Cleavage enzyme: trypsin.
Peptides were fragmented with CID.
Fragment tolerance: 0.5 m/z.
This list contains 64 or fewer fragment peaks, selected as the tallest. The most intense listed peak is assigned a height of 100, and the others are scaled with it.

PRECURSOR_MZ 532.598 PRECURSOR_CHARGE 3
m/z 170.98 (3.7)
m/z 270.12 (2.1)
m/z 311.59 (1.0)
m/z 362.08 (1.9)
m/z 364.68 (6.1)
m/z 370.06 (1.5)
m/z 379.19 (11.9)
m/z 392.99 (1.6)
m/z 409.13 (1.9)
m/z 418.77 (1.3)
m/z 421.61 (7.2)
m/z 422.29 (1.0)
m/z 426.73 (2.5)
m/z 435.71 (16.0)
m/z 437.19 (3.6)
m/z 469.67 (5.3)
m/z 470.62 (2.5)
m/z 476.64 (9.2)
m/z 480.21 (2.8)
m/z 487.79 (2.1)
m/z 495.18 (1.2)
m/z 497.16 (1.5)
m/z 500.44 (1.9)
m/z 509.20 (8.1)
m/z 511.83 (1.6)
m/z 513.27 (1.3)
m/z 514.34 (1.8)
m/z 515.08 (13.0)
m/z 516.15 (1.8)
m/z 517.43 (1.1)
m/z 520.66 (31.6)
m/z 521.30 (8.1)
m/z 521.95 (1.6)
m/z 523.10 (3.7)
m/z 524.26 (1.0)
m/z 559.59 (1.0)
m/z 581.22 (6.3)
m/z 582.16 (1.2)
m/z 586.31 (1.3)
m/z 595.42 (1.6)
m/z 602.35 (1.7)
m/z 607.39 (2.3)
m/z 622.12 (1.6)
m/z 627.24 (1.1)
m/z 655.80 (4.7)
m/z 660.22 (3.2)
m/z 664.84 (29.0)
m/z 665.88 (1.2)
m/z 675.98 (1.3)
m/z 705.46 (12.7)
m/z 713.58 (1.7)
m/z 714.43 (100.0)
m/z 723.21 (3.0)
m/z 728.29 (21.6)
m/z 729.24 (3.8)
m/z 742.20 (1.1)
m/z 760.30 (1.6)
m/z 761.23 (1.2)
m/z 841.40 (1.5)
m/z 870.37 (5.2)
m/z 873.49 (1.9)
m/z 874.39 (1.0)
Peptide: QFLEELLTTQCDR
Confidence in the match: 75%
Could also be: something else - 25%
Observed mass: 1594.772 Da
Ions assigned:
437.19: b7^2
487.79: b8^2
521.30: y4
723.21: y6